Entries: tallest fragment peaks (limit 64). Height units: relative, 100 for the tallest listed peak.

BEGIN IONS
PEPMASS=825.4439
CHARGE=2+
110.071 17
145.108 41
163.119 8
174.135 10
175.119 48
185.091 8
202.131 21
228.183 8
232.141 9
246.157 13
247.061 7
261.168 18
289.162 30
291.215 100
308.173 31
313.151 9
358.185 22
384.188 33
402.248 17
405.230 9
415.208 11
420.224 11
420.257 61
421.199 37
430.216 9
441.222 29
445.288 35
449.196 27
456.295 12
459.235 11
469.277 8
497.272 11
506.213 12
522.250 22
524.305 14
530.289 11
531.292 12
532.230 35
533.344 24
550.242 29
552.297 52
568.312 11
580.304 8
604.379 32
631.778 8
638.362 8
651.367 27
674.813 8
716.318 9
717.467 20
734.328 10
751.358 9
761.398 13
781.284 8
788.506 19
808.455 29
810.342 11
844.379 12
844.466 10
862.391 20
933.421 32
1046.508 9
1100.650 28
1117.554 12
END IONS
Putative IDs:
#1 (itraq4)-GSC(cam)TPSQALAIEK(itraq4): almost certain
Chemical formula: C64[13C]6H120N18[15N]2O23S | Matched intensity: 58% | Bond coverage: 11 of 12 | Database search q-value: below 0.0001 | Organism: Mus musculus | Precursor neutral mass: 1648.873 Da | Order not fixed by the main ion series: P5-S6
Assigned peaks: 291.215 = y1 | 420.257 = y2 | 145.108 = tag ion | 421.199 = a3 | 532.230 = b4-H2O | 384.188 = internal PSQA | 933.421 = b8 | 604.379 = y4 | 289.162 = b2 | 550.242 = b4 | 1100.650 = y9 | 449.196 = b3 | 533.344 = y3 | 522.250 = a4 | 202.131 = b1 | 862.391 = b7 | 717.467 = y5 | 788.506 = y6 | 261.168 = a2 | 402.248 = y2-H2O | 844.379 = b7-H2O | 1117.554 = b10 | 497.272 = internal PSQAL | 568.312 = internal PSQALA | 174.135 = a1 | 734.328 = b6 | 1046.508 = b9 | 313.151 = internal PSQ | 716.318 = b6-H2O | 185.091 = internal PS

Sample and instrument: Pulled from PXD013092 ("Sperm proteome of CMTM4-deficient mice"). Species sampled: Mus musculus. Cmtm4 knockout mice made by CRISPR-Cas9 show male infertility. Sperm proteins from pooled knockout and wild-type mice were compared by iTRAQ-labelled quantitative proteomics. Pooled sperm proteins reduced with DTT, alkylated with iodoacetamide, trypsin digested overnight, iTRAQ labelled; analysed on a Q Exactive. For digestion, trypsin was used. Measurements were performed with Q Exactive as the instrument.